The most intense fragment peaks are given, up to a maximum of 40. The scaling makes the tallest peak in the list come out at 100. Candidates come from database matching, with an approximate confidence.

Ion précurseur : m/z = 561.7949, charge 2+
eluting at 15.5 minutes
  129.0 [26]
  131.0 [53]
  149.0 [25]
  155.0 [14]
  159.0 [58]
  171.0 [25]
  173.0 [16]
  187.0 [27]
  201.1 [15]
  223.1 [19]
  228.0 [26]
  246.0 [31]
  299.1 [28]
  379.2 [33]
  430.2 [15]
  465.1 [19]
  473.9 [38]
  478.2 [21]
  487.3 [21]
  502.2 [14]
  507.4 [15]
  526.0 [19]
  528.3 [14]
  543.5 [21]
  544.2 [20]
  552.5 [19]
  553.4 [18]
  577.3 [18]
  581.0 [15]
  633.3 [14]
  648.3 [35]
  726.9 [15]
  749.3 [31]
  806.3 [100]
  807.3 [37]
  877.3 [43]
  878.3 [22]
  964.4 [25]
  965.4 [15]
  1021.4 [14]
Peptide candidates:
  TGSAGTAVVTMK: 0.99
Chemical formula: C46H83N13O17S
Mass error: +0.2 ppm
Explained intensity: 65%
Bonds covered: 9 of 11
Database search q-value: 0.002
Source protein: Xaa-Pro aminopeptidase 2 (XPNPEP2, O43895)
Cleavage: one end was not made by the enzyme
Stretches of unproven order: T10-K12
Annotated peaks: 129.0 is y1-H2O, 131.0 is a2, 159.0 is b2, 228.0 is b3-H2O, 246.0 is b3, 299.1 is b4-H2O, 379.2 is y3, 473.9 is y10-H2O^2, 478.2 is y4, 552.5 is p-H2O^2, 577.3 is y5, 648.3 is y6, 749.3 is y7, 806.3 is y8, 807.3 is y8 13C, 877.3 is y9, 878.3 is y9 13C, 964.4 is y10, 965.4 is y10 13C, 1021.4 is y11

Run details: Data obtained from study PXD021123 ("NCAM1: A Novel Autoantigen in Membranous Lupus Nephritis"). Organism(s): Homo sapiens. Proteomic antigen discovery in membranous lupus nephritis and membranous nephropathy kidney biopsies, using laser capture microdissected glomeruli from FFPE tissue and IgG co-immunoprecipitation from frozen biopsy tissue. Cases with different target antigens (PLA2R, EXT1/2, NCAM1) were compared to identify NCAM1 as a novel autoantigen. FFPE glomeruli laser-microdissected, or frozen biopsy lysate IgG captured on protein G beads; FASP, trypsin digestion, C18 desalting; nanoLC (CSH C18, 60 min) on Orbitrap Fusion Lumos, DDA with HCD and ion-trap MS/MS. Experimental condition: material: frozen kidney biopsy tissue; extract: IgG co-immunoprecipitation (protein G beads). Enzymatic digestion was performed using trypsin. How were the spectra acquired? On Orbitrap Fusion Lumos, using HCD. The fragment scans are low resolution (about ±0.5 m/z).